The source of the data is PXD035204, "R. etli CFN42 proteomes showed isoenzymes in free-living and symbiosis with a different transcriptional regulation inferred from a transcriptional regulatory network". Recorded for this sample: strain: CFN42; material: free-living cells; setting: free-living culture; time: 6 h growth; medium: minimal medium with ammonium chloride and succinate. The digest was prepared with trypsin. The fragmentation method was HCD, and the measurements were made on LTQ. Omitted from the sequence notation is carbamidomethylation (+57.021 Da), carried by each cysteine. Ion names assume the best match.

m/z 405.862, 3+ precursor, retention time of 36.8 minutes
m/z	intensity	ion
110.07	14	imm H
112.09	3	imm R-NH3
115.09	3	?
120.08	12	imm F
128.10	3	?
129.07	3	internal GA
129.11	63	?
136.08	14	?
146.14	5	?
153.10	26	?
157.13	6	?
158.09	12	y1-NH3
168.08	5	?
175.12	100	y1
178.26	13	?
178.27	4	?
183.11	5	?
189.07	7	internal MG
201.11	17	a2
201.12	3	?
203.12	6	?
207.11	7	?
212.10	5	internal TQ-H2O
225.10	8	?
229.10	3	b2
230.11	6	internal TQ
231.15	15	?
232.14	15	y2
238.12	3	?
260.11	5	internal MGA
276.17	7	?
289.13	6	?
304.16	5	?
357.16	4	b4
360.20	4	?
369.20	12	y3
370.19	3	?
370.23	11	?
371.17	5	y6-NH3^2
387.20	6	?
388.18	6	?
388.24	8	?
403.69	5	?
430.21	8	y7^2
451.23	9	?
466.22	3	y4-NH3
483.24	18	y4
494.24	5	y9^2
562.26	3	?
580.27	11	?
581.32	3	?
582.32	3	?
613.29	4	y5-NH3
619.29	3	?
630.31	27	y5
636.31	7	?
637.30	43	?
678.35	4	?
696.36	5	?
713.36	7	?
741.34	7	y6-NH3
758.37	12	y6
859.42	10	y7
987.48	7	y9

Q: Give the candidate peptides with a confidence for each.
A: PMGATQFNHGR
Confidence: 0.99
Could also be: n/a

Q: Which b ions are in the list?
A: b2 and b4.

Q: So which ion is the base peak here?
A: m/z 175.12 is labelled y1, which refers to the last residue (R), charge 1+.

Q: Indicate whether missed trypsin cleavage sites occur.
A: No.